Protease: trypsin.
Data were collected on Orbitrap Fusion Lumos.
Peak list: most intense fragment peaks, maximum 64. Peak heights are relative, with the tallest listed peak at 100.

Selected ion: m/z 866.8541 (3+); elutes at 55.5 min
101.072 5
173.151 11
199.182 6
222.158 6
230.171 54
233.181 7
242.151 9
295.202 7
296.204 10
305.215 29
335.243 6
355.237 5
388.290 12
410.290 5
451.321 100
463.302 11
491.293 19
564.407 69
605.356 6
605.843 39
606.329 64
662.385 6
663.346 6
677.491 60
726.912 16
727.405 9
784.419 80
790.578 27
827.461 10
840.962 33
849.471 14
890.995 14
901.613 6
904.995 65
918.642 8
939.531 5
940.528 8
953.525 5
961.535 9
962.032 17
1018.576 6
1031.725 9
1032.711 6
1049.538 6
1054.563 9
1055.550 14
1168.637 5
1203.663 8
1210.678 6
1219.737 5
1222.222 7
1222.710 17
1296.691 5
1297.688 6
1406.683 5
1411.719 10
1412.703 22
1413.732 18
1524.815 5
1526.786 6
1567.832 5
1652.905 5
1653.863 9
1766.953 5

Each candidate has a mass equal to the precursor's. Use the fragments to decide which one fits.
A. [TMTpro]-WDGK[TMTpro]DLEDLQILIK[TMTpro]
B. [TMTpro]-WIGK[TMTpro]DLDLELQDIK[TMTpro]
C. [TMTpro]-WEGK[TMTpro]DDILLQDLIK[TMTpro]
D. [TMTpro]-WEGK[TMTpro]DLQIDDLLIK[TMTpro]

Choice A ([TMTpro]-WDGK[TMTpro]DLEDLQILIK[TMTpro]).

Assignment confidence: 0.99
Peak identities: 101.072 imm. Q, 242.151 LQ internal, 305.215 tag ion, 355.237 LQI internal, 451.321 y1, 463.302 a1, 491.293 b1, 564.407 y2, 605.843 b5^2, 606.329 b2, 662.385 b6^2, 663.346 b3, 677.491 y3, 726.912 b7^2, 784.419 b8^2, 790.578 y4, 840.962 b9^2, 901.613 y5-NH3, 904.995 b10^2, 918.642 y5, 961.535 b11^2, 962.032 b11^2 iso1, 1031.725 y6, 1210.678 b5, 1567.832 b8